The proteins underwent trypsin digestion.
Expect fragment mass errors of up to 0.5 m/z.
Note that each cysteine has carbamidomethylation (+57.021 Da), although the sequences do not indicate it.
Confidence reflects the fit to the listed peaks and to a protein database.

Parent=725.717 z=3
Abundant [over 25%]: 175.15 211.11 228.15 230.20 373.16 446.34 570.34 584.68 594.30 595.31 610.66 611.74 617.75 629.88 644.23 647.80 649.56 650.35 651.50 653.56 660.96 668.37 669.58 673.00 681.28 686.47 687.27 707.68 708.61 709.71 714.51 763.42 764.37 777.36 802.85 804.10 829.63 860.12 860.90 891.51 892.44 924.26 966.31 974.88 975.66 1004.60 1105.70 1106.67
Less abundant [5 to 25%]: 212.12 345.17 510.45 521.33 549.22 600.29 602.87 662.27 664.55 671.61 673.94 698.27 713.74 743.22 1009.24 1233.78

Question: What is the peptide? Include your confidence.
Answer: VQTKDQEIQTLKNQSTGTR
Match confidence: very high

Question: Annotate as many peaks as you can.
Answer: y1 175.15; b2-NH3 211.11; b2 228.15; y8 2+ 446.34; y5 521.33; y11 2+ 617.75; y6 649.56; y7 763.42; y7 iso1 764.37; y14 2+ 802.85; y15 2+ 860.12; y8 891.51; y8 iso1 892.44; y16 2+ 924.26; y17 2+ 974.88; y9 1004.60; y10 1105.70; y10 iso1 1106.67; y11 1233.78

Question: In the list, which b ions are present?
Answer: b2.

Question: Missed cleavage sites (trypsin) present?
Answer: The peptide has 2, after K4 and K12.